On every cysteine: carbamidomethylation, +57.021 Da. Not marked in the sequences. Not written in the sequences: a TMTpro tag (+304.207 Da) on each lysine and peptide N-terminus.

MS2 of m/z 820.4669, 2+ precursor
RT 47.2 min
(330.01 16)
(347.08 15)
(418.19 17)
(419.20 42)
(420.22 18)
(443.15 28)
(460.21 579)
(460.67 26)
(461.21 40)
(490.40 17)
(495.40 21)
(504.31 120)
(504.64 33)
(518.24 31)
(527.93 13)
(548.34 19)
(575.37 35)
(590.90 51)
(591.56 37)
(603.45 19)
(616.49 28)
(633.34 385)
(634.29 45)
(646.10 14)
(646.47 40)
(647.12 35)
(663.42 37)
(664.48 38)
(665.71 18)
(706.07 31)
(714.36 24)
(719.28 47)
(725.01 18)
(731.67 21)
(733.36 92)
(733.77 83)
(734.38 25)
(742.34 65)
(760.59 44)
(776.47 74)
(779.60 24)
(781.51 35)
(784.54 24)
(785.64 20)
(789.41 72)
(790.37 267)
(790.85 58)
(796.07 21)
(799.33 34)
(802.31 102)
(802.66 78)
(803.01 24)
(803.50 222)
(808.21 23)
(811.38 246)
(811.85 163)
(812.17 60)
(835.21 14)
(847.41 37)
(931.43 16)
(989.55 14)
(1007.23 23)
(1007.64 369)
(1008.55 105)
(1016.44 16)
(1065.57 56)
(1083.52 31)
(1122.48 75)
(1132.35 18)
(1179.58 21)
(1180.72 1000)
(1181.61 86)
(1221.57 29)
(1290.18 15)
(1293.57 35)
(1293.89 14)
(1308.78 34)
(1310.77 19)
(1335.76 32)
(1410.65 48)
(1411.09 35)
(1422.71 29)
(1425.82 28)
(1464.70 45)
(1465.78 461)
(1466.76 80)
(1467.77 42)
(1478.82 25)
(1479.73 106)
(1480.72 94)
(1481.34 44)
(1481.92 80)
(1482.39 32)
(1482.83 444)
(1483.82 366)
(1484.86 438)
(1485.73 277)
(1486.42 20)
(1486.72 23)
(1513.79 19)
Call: NVDKDLGDR [confident, 99%]
Matched intensity: 44%
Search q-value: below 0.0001
From protein: Catalase (KY5_5164c, A0A291QEZ8)
Neutral mass: 1638.919 Da
Labelled peaks: 460.21 is y4+, 575.37 is y5+, 1007.64 is y6+, 504.31 is y6++, 1221.57 is y8+, 419.20 is b1+, 518.24 is b2+, 633.34 is b3+, 1065.57 is b4+, 1180.72 is b5+, 1465.78 is b8+, 733.36 is b8++, 443.15 is y4-NH3+, 989.55 is y6-H2O+, 811.38 is precursor-H2O++, 634.29 is b3+ isotope, 1008.55 is y6+ isotope, 1181.61 is b5+ isotope, 1466.76 is b8+ isotope

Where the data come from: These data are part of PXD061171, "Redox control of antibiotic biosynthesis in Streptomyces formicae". Source species: Streptomyces formicae. The sample: material: whole-cell biomass; medium: SFM agar; time: 5 days growth. Digestion enzyme: trypsin. MS2 spectra: CID, acquired on Orbitrap Eclipse. Expect fragment mass errors of up to 0.5 m/z.